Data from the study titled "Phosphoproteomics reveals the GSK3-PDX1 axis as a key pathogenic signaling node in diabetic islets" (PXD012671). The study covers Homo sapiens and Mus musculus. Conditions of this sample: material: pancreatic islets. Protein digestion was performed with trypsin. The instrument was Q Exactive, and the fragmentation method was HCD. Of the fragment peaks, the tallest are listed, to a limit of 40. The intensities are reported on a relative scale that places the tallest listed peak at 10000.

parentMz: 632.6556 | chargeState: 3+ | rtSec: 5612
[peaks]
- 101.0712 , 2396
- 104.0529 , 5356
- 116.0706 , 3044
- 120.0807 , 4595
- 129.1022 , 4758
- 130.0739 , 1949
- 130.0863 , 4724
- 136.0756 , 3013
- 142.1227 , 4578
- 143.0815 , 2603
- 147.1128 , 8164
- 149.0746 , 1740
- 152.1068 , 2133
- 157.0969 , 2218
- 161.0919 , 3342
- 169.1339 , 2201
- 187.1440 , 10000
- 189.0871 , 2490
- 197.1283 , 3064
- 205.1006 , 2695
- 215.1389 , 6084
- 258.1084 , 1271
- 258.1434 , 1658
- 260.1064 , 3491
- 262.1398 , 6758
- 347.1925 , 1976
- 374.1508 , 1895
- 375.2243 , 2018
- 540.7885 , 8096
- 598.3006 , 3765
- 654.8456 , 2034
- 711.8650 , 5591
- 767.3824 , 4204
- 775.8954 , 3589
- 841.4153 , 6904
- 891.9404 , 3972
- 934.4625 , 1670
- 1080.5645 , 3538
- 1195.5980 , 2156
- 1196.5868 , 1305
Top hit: LTMQNLN(deam)DRLASYLDK - likely; else ITMQNLN(deam)DRLASYLDK - long shot
The I/L forms fit the peaks equally well.
Precursor neutral mass: 1894.945 Da
Ion assignments, assuming the first:
  147.1128 y(1)
  262.1398 y(2)
  375.2243 y(3)
  1080.5645 y(9)
  540.7885 y(9) 2+
  1195.5980 y(10)
  598.3006 y(10) 2+
  654.8456 y(11) 2+
  711.8650 y(12) 2+
  775.8954 y(13) 2+
  841.4153 y(14) 2+
  891.9404 y(15) 2+
  215.1389 b(2)
  129.1022 y(1)-H2O
  130.0863 y(1)-NH3
  767.3824 y(13)-NH3 2+
  197.1283 b(2)-H2O
  187.1440 a(2)
  260.1064 internal MQ
  374.1508 internal MQN
  101.0712 Imm-Q
  104.0529 Imm-M
  136.0756 Imm-Y